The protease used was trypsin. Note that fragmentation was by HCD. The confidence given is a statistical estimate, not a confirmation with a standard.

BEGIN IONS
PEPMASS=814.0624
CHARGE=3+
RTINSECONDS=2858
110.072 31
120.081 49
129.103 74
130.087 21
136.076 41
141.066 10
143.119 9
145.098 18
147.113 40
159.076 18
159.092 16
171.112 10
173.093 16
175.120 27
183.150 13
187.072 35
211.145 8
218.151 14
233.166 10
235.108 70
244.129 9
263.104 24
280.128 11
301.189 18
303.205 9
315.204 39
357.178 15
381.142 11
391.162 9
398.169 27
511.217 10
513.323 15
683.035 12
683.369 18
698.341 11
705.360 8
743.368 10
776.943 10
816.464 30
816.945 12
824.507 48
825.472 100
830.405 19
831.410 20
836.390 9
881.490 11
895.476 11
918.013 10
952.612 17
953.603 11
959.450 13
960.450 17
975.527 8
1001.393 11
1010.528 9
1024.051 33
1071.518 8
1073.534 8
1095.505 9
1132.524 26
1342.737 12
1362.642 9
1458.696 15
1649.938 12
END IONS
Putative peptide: GEIGIVFEHPTQPGNQSGGWMAK (fairly high)
Modified residues: none
Calculated monoisotopic mass: 2439.1641 Da
Error: +0.5 ppm
Matched intensity: 28%
Cleavages seen: 6 of 22
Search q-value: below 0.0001
Precursor neutral mass: 2439.165 Da
Residues the ladder does not order: G1-E2, I3-G4, I5-H9, P10-Q12, P13-M21
Fragment matches:
  147.113 y1
  218.151 y2
  1132.524 y11
  1458.696 y14
  187.072 b2
  357.178 b4
  129.103 y1-H2O
  130.087 y1-NH3
  159.076 a2
  110.072 imm H
  120.081 imm F
  159.092 imm W